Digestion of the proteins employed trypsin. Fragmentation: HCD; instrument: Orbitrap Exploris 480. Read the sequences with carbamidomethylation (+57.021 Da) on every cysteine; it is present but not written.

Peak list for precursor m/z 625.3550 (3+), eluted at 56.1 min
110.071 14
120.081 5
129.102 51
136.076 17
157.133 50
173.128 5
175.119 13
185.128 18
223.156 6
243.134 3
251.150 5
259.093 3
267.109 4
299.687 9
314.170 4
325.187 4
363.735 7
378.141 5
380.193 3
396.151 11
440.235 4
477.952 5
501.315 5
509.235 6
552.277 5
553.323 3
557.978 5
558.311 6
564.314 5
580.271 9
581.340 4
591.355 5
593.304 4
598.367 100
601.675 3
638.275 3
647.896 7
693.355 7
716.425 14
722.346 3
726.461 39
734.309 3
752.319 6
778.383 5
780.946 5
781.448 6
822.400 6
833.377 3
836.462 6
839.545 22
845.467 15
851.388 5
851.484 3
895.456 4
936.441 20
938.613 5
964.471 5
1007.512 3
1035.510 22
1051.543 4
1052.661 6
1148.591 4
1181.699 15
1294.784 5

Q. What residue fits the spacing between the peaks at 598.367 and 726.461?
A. A gap of 128.094 fits lysine (K), residue mass 128.095.

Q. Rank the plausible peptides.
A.
  AIEEHIENVIKPNLVR: very strong

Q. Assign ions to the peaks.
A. {"imm. H": 110.071, "a2": 157.133, "y1": 175.119, "b2": 185.128, "internal HI-CO": 223.156, "internal IE": 243.134, "internal HI": 251.150, "internal EE": 259.093, "internal EH": 267.109, "y5^2": 299.687, "b3": 314.170, "internal PNL": 325.187, "y6^2": 363.735, "internal EEH-H2O": 378.141, "internal EHI": 380.193, "internal EEH": 396.151, "y4": 501.315, "internal IEEH": 509.235, "a5": 552.277, "b5": 580.271, "y5-NH3": 581.340, "y10^2": 591.355, "y5": 598.367, "y15^3": 601.675, "y11^2": 647.896, "b6": 693.355, "y12^2": 716.425, "y6": 726.461, "y13^2": 780.946, "y13^2 13C": 781.448, "b7": 822.400, "y14-H2O^2": 836.462, "y7": 839.545, "y14^2": 845.467, "b8": 936.441, "y8": 938.613, "a9": 1007.512, "b9": 1035.510, "y9": 1052.661, "b10": 1148.591, "y10": 1181.699, "y11": 1294.784}